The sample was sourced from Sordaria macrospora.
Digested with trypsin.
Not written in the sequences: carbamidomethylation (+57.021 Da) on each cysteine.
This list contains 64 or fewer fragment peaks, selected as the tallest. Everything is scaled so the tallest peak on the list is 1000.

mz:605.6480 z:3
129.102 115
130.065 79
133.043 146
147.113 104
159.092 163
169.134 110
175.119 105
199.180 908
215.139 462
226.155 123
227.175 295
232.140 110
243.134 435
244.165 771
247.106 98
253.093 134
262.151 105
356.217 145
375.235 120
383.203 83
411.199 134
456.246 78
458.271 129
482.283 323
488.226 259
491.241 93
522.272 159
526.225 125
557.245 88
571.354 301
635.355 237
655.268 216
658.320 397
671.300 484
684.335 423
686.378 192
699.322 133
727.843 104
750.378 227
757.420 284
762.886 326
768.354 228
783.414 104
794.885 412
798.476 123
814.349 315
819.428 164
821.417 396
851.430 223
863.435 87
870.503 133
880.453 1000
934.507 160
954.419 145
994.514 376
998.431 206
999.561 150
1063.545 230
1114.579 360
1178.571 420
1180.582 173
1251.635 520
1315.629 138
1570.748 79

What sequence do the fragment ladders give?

In neutral form, the 3+ precursor at m/z 605.6480 has a mass of 1813.922 Da.

y series (read from the C-terminus; start 19.018, water plus a proton):
y1 175.119: +156.101 = R
y2 262.151: +87.032 = S
y3 375.235: +113.084 = L/I
y4 522.272: +147.037 = M(+15.99)
y5 635.355: +113.083 = L/I
y6 750.378: +115.023 = D
y7 821.417: +71.039 = A
y8 934.507: +113.090 = L/I
y9 1063.545: +129.038 = E
y10 1178.571: +115.026 = D
y11 1315.629: +137.058 = H
Final y -> MH+: 499.30 = a stretch that the mass alone does not identify

b series from the N-terminal end, starting value H+ (1.007):
b2 227.175: +226.168 = maybe L/I + L/I
b? 994.514: +767.339 = a stretch that the mass alone does not identify
b? 1180.582: +186.068 = a gap that fits W, or A + D, or E + G (order open)

The complement of y 1315.629 lies 273.13 from b 227.175: a gap that fits C(+57.02) + L/I (order open)

These singly charged ions give only part of the sequence: {226.168}{273.13}HDELADLM[+15.9949]LSR. L is written for L/I.

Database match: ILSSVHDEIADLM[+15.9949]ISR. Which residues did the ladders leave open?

IL weighs 226.168, for the gap of 226.168.
SSV weighs 273.132, for the gap of 273.13.
The whole peptide comes to 1813.924 Da, against 1813.922 measured.

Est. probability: 99%
Peak annotations: 175.119 y1, 199.180 a2, 227.175 b2, 262.151 y2, 375.235 y3, 411.199 int SSVH, 458.271 y4-CH4SO, 522.272 y4, 571.354 y5-CH4SO, 635.355 y5, 658.320 y11 2+, 686.378 y6-CH4SO, 750.378 y6, 757.420 y7-CH4SO, 762.886 y14-CH4SO 2+, 794.885 y14 2+, 819.428 y15-CH4SO 2+, 821.417 y7, 851.430 y15 2+, 870.503 y8-CH4SO, 934.507 y8, 994.514 b9, 1063.545 y9, 1114.579 y10-CH4SO, 1178.571 y10, 1180.582 b11, 1251.635 y11-CH4SO, 1315.629 y11, 1570.748 y14-H2O